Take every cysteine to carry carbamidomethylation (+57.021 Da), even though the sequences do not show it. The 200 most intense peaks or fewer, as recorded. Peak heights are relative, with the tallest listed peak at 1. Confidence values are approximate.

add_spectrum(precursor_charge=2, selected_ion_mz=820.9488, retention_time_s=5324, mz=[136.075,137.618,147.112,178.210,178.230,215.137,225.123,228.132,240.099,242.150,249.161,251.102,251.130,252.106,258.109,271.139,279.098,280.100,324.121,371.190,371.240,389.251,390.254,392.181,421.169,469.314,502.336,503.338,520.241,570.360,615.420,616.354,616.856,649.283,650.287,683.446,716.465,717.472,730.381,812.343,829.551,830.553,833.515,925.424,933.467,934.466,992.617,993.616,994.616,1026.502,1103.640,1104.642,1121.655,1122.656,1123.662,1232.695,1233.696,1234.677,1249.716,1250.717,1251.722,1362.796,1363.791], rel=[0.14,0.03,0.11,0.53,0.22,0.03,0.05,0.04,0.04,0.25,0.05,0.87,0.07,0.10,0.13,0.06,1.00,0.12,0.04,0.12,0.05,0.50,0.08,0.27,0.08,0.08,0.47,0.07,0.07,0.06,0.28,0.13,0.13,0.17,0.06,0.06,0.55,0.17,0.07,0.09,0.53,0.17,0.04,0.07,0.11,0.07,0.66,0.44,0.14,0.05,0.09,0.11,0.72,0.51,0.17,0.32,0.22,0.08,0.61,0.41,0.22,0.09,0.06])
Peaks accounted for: y1 = 147.112; y2 = 389.251; y3 = 502.336; y4 = 615.420; y5 = 716.465; y6 = 829.551; y7 = 992.617; y8 = 1121.655; y9 = 1249.716; y10 = 1362.796; b2 = 279.098; b3 = 392.181; b4 = 520.241; b5 = 649.283; b6 = 812.343; b7 = 925.424; y2-H2O = 371.240; y8-H2O = 1103.640; y9-NH3 = 1232.695; y9-H2O 2+ = 616.354; a2 = 251.102; internal QE-H2O = 240.099; internal IQ = 242.150; internal QE = 258.109; internal IQE = 371.190; internal QEY = 421.169; internal LLK(gg) = 469.314; internal TLLK(gg) = 570.360; imm(Y) = 136.075; a2 M+1 = 252.106; b2 M+1 = 280.100; y2 M+1 = 390.254; y3 M+1 = 503.338; y9-H2O 2+ M+1 = 616.856; b5 M+1 = 650.287; y5 M+1 = 717.472; y6 M+1 = 830.553; y7 M+1 = 993.616; y7 M+2 = 994.616; y8-H2O M+1 = 1104.642; y8 M+1 = 1122.656; y8 M+2 = 1123.662; y9-NH3 M+1 = 1233.696; y9 M+1 = 1250.717; y9 M+2 = 1251.722; y10 M+1 = 1363.791
Best candidate: DYIQEYLTLLK(gg)K
Certainty: 0.99
Modified residues: a diglycine remnant of ubiquitin on K11
Error: +0.6 ppm
Matched intensity: 88%
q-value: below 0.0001
Species: Homo sapiens

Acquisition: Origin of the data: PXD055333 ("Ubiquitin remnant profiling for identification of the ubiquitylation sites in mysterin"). In terms of species, the sample is from Homo sapiens. Conditions of this sample: strain: HEK293T; material: cells; genotype: mysterin RZ finger mutant (H4509A) overexpression; extract: K-ε-GG ubiquitin remnant peptide enrichment. Digested with trypsin. Spectra were recorded on Orbitrap Fusion Lumos using HCD fragmentation.